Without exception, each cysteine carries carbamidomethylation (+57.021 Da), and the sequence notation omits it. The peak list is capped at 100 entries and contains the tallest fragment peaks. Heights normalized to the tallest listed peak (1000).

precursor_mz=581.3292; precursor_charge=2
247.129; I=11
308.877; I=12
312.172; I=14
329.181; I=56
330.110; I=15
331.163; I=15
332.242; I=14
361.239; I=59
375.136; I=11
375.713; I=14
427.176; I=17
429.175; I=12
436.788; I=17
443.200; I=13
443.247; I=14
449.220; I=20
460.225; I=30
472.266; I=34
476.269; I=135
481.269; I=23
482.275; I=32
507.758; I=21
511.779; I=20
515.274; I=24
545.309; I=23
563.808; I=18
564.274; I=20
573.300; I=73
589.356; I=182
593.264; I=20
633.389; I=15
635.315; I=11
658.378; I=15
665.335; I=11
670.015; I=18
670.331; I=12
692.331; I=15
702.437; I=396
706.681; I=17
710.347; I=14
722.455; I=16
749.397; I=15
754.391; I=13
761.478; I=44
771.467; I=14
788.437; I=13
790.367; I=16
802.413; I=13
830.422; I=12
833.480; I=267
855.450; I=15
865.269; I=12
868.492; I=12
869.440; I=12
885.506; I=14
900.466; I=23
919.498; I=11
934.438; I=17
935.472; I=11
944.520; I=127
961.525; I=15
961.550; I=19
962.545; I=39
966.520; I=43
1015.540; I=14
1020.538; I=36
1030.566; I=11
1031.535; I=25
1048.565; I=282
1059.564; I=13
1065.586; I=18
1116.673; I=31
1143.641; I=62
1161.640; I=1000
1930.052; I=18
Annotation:
702.44: y5
1048.57: y8
833.48: y6
589.36: y4
476.27: y3
944.52: y7-NH3
573.30: b5
361.24: y2
329.18: b3
472.27: y7-H2O 2+
460.23: b4
1031.54: y8-NH3
545.31: a5
481.27: y7 2+
961.55: y7
443.25: internal-LDK(hib)
1015.54: b8
443.20: b4-NH3
1030.57: y8-H2O
Candidate peptides:
- LSQMILDK(hib)K (prob. 90%)
PTMs: hydroxyisobutyrylation on K8
Calculated monoisotopic mass: 1160.6475 Da
Error: -3.1 ppm
Share of listed intensity explained: 47%
Backbone bonds with an ion: 8 of 8
Protein: 26S proteasome non-ATPase regulatory subunit 11 (Psmd11, Q8BG32)
Position in protein: 365-373
Precursor neutral mass: 1160.644 Da
Order not shown by the fragments: none

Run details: The sample material stems from Mus musculus. Recorded for this sample: material: kidney. Digestion enzyme: trypsin. Run on timsTOF Pro. Fragments with a clear isotope pattern were recalculated as singly charged ions.